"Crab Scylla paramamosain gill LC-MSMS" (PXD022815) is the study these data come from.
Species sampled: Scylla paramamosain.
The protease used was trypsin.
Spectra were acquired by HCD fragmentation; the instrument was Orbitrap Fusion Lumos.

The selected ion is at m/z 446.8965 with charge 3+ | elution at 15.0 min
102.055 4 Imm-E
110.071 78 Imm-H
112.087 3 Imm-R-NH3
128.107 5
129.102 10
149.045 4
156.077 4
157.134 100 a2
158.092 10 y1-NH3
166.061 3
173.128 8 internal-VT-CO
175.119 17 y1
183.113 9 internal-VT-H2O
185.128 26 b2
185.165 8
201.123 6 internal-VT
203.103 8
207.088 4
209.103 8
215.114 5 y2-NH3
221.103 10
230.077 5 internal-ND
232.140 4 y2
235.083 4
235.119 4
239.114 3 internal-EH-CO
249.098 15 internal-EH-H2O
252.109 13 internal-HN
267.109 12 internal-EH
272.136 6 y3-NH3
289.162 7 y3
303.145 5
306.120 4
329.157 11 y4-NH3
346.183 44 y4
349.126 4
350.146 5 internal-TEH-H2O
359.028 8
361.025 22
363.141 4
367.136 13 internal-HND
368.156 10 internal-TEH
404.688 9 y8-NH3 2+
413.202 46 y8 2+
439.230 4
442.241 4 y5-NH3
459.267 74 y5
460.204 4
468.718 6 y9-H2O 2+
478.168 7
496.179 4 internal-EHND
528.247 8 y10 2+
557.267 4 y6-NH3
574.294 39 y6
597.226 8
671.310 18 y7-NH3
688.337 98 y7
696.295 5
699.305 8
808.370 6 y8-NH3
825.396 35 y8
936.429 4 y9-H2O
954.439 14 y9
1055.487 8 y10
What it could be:
1. ALVTEHNDLGGGR (confident)
Formula: C55H91N19O20 | Calculated mass: 1337.6688 Da | Error: -0.8 ppm | Backbone bonds with an ion: 11 of 12 | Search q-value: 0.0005 | Protein match: F-actin-capping protein subunit alpha (O3P69_001725, A0AAW0V3D4) | Taxon: Scylla paramamosain | Neutral mass: 1337.668 Da | Cleavage: one end was not made by the enzyme | Order not shown by the fragments: A1-L2